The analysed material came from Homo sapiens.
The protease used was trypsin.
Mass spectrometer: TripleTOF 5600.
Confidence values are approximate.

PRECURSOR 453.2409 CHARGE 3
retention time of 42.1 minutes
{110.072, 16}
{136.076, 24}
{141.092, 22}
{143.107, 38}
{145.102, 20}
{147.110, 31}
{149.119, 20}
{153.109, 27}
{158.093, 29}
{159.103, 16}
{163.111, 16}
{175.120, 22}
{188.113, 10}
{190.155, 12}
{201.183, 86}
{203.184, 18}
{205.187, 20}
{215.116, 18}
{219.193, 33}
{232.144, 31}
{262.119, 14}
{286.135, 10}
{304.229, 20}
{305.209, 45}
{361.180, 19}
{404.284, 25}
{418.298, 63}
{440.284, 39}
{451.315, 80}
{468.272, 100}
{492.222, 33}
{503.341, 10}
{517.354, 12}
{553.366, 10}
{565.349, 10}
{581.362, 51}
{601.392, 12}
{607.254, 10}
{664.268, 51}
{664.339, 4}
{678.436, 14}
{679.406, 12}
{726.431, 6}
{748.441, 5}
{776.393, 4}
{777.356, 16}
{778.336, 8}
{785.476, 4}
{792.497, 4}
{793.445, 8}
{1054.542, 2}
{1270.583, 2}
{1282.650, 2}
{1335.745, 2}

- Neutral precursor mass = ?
  Neutral mass: 1356.701 Da; formula: (m/z − 1.00728) × 3.

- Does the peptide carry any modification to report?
  Yes, this peptide carries an iTRAQ 8-plex tag on the N-terminus.

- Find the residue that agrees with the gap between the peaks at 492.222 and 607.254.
  The separation is 115.032, consistent with aspartate (D) at residue mass 115.027.

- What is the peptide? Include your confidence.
  (+304.21)-YLLGDMEGR (confidence 99%)

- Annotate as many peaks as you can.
  Imm-Y at 136.076; y(1)-NH3 at 158.093; y(1) at 175.120; y(2)-NH3 at 215.116; y(2) at 232.144; y(3) at 361.180; a(1) at 440.284; b(1) at 468.272; y(4) at 492.222; a(2) at 553.366; b(2) at 581.362; y(5) at 607.254; y(6) at 664.268; y(7) at 777.356

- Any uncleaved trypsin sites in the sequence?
  Zero missed sites.

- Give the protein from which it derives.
  DNA damage-binding protein 1 (DDB1, Q16531), residues 271 to 279.

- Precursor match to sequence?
  Theoretical m/z = 453.2411, thus error = -0.4 ppm.

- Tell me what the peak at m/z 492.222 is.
  The signal at m/z 492.222 corresponds to y(4), namely the last 4 residues (MEGR), charge 1+.